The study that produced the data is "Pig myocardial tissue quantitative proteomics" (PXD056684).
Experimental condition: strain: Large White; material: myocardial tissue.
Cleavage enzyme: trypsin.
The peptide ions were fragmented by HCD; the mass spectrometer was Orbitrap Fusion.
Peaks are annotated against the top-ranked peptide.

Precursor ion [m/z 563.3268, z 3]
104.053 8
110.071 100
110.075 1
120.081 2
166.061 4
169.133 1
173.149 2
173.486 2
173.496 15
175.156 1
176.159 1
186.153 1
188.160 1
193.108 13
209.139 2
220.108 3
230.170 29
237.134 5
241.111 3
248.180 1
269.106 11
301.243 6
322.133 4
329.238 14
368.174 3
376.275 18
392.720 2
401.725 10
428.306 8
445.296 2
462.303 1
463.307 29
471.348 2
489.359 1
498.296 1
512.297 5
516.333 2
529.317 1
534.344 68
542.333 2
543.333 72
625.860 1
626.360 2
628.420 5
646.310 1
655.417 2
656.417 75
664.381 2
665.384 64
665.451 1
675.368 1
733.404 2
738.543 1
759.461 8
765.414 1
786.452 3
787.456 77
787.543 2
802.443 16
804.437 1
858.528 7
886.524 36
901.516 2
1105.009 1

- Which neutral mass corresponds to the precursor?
  1686.959 Da = 3 × (m/z − 1.00728).

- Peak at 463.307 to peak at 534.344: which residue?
  The spacing comes out at 71.037. That corresponds to alanine (A), residue mass 71.037.

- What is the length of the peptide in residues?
  Residues: 11.

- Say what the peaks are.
  y1 +K[TMT6plex] at 376.275; y2 +S at 463.307; y3 +A at 534.344; y4 +M at 665.384; y5 +H at 802.443; y5 2+ at 401.725; y6 +V at 901.516; b1 +[TMT6plex]-V at 329.238; b2 +V at 428.306; b3 +D at 543.333; b4 +L at 656.417; b5 +M at 787.456; b6 +V at 886.524; b7 2+ +H at 512.297; y2-H2O at 445.296; y3-H2O at 516.333; y5-H2O 2+ at 392.720; a1 at 301.243; a4 at 628.420; a5 at 759.461; a6 at 858.528; internal VH-CO at 209.139; internal VH at 237.134; internal HM-CO at 241.111; internal HM at 269.106; internal MVH at 368.174; Imm-M at 104.053; Imm-H at 110.071; whole tag at 230.170

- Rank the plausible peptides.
  [TMT6plex]-VVDLMVHMASK[TMT6plex] [almost certain]